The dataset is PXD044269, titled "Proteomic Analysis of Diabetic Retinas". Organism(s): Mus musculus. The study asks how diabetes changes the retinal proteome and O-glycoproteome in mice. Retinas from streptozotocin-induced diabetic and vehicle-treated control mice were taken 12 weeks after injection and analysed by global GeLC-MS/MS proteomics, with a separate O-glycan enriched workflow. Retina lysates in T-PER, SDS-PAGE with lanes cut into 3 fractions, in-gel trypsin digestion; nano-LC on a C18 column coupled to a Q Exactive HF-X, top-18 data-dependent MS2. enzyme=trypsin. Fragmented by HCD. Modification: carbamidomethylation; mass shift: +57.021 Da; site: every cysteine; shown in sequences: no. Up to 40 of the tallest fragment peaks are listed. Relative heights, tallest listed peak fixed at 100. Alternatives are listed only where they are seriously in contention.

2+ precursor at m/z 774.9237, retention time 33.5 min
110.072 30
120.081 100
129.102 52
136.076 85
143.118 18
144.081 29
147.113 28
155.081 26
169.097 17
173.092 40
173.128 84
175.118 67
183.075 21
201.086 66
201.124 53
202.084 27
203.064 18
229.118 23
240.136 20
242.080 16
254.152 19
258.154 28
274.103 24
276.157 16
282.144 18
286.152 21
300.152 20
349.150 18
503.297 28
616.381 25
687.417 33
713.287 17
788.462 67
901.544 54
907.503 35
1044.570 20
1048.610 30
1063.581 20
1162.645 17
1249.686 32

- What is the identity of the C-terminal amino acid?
  R, arginine.

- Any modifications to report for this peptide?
  No, there is none to report.

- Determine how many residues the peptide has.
  Residue count: 14.

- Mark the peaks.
  * 120.081 = imm(F)
* 173.092 = a2+
* 173.128 = int LS-CO
* 175.118 = y1+
* 183.075 = b2-H2O+
* 201.086 = b2+
* 201.124 = int LS
* 202.084 = int SN
* 282.144 = b3-H2O+
* 286.152 = y2-NH3+
* 300.152 = b3+
* 349.150 = int SNF
* 503.297 = y4+
* 616.381 = y5+
* 687.417 = y6+
* 788.462 = y7+
* 901.544 = y8+
* 1048.610 = y9+
* 1162.645 = y10+
* 1249.686 = y11+

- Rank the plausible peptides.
  EAVSNFLTALSLQR (prob. 99%)

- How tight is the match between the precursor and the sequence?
  The calculated m/z equals 774.9227; accordingly, the error equals +1.3 ppm.